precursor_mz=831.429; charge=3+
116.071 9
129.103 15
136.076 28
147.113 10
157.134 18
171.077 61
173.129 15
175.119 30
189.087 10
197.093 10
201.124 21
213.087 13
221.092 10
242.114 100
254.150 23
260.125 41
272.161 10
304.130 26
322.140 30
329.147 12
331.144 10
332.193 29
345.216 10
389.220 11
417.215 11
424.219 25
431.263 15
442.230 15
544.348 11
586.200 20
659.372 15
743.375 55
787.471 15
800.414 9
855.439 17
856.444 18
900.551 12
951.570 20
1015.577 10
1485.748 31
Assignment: STAISLYGTLPDEEDIKDIVGQK, probability 99%
PTMs: none | Chemical formula: C109H178N26O40 | Monoisotopic mass: 2491.2694 Da | Explained intensity: 75% | Protein match: Elongation factor 2 (cot-3, Q96X45)
Peaks accounted for:
116.071 9 none
129.103 15 y(1)-H2O
136.076 28 imm(Y)
147.113 10 y(1)
157.134 18 none
171.077 61 b(2)-H2O
173.129 15 int. IS-CO
175.119 30 none
189.087 10 b(2)
197.093 10 none
201.124 21 int. IS
213.087 13 int. PD
221.092 10 int. YG
242.114 100 b(3)-H2O
254.150 23 int. AIS-H2O
260.125 41 b(3)
272.161 10 int. AIS
304.130 26 int. YGT-H2O
322.140 30 int. YGT
329.147 12 none
331.144 10 none
332.193 29 y(3)
345.216 10 none
389.220 11 none
417.215 11 none
424.219 25 none
431.263 15 y(4)
442.230 15 b(5)-H2O
544.348 11 y(5)
586.200 20 int. PDEED
659.372 15 y(6)
743.375 55 y(13)²⁺
787.471 15 y(7)
800.414 9 none
855.439 17 none
856.444 18 none
900.551 12 y(8)
951.570 20 none
1015.577 10 y(9)
1485.748 31 y(13)

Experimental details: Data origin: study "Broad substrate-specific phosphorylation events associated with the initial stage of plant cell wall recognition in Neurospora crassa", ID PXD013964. This one is from Neurospora crassa. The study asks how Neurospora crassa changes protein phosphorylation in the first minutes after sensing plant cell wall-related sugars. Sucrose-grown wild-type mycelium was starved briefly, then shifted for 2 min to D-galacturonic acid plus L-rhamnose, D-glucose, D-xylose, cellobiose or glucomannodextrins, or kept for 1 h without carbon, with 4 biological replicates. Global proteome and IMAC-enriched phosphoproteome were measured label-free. Proteolysis: trypsin. The measurements were made on Q Exactive.